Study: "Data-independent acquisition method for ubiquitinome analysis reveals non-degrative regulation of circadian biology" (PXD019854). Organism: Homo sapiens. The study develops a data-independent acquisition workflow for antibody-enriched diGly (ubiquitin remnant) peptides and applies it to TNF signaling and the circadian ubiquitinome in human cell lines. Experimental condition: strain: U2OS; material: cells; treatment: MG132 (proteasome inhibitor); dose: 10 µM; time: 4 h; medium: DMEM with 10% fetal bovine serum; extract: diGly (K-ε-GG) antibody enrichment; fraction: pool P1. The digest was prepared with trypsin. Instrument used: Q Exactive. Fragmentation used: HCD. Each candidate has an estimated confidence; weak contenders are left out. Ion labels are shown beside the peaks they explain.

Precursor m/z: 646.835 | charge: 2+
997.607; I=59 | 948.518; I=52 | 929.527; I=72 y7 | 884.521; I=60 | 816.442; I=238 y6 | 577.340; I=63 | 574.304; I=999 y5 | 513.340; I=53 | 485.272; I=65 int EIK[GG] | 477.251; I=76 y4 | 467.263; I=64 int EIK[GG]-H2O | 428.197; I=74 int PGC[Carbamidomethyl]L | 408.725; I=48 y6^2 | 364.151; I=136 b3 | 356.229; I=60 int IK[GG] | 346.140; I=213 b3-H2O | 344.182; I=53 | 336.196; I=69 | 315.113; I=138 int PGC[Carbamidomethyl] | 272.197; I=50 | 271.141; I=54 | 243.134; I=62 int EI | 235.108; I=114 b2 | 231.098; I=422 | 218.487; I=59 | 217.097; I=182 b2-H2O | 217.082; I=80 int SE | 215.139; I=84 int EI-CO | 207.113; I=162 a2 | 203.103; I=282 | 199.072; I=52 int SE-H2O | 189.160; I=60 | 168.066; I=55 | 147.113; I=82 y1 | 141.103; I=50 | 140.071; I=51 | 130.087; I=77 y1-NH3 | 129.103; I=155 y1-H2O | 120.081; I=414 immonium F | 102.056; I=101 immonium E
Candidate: FSEIK[GG]PGC[Carbamidomethyl]LK
Reliability: near certain
Modified residues: a diglycine remnant of ubiquitin on K5 and carbamidomethylation on C8 | Monoisotopic mass: 1291.6595 Da | Intensity explained: 72% | Cleavages seen: 6 of 9 | Taxon: Homo sapiens